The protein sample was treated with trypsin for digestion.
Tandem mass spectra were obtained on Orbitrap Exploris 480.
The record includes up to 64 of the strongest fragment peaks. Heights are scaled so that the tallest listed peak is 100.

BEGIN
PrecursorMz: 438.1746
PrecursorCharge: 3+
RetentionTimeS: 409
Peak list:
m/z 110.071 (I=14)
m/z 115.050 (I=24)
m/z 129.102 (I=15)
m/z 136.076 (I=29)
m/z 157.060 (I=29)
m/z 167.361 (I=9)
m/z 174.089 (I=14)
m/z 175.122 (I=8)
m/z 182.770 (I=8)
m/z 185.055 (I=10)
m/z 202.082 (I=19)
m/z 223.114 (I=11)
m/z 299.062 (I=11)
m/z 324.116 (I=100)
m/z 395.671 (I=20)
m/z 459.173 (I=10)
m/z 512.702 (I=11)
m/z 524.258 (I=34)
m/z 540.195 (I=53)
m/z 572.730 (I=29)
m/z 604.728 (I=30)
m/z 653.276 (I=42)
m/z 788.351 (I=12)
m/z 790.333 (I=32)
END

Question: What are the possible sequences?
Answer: SNSSM[Oxidation]HITDC[Methylthio]R (near certain, 99%)

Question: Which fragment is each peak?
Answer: 175.122 (y1), 324.116 (y2), 540.195 (y4), 653.276 (y5), 790.333 (y6), 395.671 (y6(2+)), 512.702 (y8(2+)), 202.082 (b2), 604.728 (y10-NH3(2+)), 185.055 (b2-NH3), 174.089 (a2), 110.071 (imm(H))

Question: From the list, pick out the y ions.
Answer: y1, y2, y4, y5, y6 and y8.

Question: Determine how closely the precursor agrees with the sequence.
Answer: The calculated m/z equals 438.1741; accordingly, the error equals +1.0 ppm.